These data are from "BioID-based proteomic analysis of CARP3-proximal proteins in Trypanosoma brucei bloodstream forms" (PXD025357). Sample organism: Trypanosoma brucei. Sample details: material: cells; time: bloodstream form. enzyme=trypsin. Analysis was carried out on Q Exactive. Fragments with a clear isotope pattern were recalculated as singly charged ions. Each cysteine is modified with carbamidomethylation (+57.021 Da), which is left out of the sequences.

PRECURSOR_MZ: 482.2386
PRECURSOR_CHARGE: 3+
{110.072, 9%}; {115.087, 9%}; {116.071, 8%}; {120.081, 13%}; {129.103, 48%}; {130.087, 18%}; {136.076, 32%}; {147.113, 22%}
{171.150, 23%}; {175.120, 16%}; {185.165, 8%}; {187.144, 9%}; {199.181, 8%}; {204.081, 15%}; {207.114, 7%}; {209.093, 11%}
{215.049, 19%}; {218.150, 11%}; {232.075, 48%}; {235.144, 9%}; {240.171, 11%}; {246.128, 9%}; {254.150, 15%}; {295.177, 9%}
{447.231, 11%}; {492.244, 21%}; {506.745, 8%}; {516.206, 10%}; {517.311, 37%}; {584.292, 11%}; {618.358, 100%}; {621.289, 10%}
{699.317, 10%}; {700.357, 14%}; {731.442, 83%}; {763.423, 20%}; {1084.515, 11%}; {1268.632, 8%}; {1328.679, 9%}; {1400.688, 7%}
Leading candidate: NKEAVGALQEYAK with an aluminium ion in place of three protons (+23.958 Da) (unlocalised)
ID confidence: toss-up
Assigned peaks:
129.10  y1-H2O
130.09  y1-NH3
136.08  immonium Y
147.11  y1
218.15  y2
516.21  y4-H2O